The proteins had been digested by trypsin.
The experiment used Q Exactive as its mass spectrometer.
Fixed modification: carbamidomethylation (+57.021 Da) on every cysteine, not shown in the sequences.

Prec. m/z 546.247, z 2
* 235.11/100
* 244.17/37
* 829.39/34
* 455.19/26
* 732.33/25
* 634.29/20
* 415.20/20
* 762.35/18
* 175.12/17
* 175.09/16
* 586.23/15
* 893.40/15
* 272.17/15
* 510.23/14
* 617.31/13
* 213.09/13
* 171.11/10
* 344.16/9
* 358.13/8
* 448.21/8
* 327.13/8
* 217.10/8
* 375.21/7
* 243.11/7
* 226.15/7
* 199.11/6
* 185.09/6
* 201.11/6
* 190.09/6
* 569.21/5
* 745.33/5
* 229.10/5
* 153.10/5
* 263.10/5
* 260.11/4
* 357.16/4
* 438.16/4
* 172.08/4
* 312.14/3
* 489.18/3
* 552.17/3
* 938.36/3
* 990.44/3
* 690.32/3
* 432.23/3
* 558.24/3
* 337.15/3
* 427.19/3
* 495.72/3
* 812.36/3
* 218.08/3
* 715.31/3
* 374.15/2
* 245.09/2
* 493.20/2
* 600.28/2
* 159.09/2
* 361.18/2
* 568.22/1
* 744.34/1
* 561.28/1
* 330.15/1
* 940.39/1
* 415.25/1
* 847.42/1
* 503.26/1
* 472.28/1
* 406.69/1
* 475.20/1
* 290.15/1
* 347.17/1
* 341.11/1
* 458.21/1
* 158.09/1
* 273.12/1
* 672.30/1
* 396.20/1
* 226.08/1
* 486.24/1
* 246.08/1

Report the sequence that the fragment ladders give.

With a charge of 2+, the precursor at m/z 546.247 amounts to 1090.479 Da as a neutral molecule.

y ions: C-terminus first, starting mass water plus a proton (19.018):
y1 175.12: +156.10 = R
y2 290.15: +115.03 = D
y3 361.18: +71.03 = A
y4 448.21: +87.03 = S
y5 634.29: +186.08 = W
y6 762.35: +128.06 = Q
y7 893.40: +131.05 = M
y8 990.44: +97.04 = P
From the final y ion to the whole peptide (MH+): 101.05 = T

Start at 1.007 (a proton) and follow the b series from the N-terminus:
b2 199.11: +198.10 = a gap consistent with P + T
b3 330.15: +131.04 = M
b4 458.21: +128.06 = Q

Answer: the peptide is TPMQWSADR, with calculated mass 1090.487 Da.

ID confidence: 90%
Annotation:
mz,ion
634.29,y5
762.35,y6
175.12,y1
893.40,y7
171.11,a2
344.16,y3-NH3
448.21,y4
199.11,b2
745.33,y6-NH3
357.16,PMQ internal
312.14,b3-H2O
990.44,y8
495.72,y8++
159.09,imm W
361.18,y3
744.34,y6-H2O
330.15,b3
290.15,y2
458.21,b4
158.09,y1-NH3
273.12,y2-NH3